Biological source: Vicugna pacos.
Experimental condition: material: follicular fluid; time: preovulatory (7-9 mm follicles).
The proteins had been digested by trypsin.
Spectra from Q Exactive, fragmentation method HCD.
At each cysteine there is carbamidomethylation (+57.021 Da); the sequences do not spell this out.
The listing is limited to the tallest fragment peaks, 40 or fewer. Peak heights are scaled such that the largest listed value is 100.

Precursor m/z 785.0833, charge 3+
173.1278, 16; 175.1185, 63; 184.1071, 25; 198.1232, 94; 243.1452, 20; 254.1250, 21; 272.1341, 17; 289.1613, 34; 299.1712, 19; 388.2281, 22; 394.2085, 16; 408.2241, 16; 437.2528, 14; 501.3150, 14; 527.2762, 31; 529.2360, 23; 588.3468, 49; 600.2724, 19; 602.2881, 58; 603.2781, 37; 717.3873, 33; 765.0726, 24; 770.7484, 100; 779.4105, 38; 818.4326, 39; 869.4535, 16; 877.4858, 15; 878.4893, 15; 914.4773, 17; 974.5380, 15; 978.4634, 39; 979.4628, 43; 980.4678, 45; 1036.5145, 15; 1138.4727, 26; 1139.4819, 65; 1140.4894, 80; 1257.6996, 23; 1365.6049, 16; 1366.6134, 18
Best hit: unknown
Measured neutral mass: 2352.228 Da